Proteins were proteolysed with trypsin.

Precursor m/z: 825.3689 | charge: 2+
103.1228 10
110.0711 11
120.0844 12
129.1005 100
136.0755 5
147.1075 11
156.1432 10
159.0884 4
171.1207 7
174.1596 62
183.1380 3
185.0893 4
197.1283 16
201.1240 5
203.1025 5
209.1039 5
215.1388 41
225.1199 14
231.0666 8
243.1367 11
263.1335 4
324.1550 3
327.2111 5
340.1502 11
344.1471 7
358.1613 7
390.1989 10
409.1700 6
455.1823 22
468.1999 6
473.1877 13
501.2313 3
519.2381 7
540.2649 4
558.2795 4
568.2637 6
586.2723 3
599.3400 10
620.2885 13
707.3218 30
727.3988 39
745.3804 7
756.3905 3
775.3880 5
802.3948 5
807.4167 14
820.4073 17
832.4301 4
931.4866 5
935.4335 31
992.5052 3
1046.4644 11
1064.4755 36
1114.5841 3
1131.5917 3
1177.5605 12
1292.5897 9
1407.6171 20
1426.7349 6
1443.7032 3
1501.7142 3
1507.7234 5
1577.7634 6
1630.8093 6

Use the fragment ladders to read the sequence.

The precursor, m/z 825.3689 with charge state 2+, has neutral mass 1648.723 Da.

y series, read from the C-terminus, starting from water plus a proton (19.018):
y? 390.1989: +371.1811 = a stretch of undetermined residues
y? 519.2381: +129.0392 = E
y? 620.2885: +101.0504 = T
y? 707.3218: +87.0333 = S
y? 820.4073: +113.0855 = L/I
y? 935.4335: +115.0262 = D
y? 1064.4755: +129.0420 = E
y? 1177.5605: +113.0850 = L/I
y? 1292.5897: +115.0292 = D
y? 1407.6171: +115.0274 = D
Subtract the last y ion from the whole peptide (MH+): 242.11 = a gap, perhaps E + L/I, or N + Q

b series, N-terminal residue first, counted from a proton (1.007):
b2 243.1367: +242.1294 = a gap, perhaps E + L/I, or K + N
b3 358.1613: +115.0246 = D
b4 473.1877: +115.0264 = D
b5 586.2723: +113.0846 = L/I

Result: {242.1294}DDLEDLSTE{371.1811}, incomplete where a mass is shown. I and L are not distinguished.

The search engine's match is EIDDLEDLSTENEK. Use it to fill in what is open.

The gap of 242.1294 is EI, calculated 242.127.
The gap of 371.1811 is NEK, calculated 371.180.
The whole peptide comes to 1648.732 Da, against 1648.723 measured.

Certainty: 90%
Labelled peaks: 201.1240: int LS, 215.1388: a2, 243.1367: b2, 340.1502: b3-H2O, 344.1471: int IDD, 358.1613: b3, 390.1989: y3, 455.1823: b4-H2O, 473.1877: b4, 501.2313: y4-H2O, 519.2381: y4, 558.2795: a5, 568.2637: b5-H2O, 586.2723: b5, 620.2885: y5, 707.3218: y6, 802.3948: y7-H2O, 820.4073: y7, 935.4335: y8, 1046.4644: y9-H2O, 1064.4755: y9, 1177.5605: y10, 1292.5897: y11, 1407.6171: y12